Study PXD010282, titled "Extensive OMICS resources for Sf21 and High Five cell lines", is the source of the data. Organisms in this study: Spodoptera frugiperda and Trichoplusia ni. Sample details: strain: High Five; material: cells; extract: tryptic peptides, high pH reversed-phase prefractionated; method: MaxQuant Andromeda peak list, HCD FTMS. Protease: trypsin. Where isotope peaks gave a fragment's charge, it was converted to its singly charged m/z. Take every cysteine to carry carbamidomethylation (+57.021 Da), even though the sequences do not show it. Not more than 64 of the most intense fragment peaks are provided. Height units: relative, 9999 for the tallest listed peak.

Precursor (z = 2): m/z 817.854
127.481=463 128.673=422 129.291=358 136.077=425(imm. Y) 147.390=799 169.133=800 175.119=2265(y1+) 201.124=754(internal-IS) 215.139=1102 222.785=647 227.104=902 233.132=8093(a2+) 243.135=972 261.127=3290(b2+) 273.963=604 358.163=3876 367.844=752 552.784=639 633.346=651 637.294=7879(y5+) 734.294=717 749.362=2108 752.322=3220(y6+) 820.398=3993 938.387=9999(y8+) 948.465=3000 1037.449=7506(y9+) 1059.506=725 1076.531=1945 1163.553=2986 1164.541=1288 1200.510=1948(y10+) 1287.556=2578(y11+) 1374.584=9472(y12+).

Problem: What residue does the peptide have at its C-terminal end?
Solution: R = arginine.

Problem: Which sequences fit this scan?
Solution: M[Oxidation]ISSYVGEN[Deamidated]GEFER
ID confidence: 0.99